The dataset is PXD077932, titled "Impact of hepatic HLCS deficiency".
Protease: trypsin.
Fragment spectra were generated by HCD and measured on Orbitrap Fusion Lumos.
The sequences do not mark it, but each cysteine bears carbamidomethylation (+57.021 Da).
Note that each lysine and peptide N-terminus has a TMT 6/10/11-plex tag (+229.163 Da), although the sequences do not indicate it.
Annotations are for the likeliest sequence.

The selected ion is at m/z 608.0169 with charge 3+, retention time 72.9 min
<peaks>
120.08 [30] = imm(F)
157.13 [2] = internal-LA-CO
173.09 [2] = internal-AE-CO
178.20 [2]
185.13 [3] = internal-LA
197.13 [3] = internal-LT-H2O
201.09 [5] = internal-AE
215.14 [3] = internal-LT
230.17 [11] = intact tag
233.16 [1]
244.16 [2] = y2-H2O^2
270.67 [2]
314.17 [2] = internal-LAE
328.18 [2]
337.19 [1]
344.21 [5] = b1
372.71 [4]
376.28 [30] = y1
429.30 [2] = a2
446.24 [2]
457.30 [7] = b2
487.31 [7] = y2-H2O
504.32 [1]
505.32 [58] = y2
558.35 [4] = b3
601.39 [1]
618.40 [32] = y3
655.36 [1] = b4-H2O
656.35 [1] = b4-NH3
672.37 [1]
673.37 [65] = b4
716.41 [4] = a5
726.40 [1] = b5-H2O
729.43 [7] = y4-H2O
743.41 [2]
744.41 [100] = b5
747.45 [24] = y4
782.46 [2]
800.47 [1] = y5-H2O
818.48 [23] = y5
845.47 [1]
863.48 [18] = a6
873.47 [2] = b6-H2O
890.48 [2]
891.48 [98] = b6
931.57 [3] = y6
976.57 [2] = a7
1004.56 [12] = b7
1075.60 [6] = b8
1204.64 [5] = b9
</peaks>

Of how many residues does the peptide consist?
Residue count: 12.

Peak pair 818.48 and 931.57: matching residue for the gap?
gap=113.09; residue=leucine or isoleucine (L/I); residue mass=113.08

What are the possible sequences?
1. NLTDAFLAEIEK (prob. 0.99)

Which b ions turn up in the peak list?
b1, b2, b3, b4, b5, b6, b7, b8 and b9.

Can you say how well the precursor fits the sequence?
Calculated m/z 608.0169 implies an error of 0.0 ppm.

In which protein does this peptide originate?
Cytochrome P450 2D11 (Cyp2d11, P24457), residues 273 to 284 (shared; other genes: 3).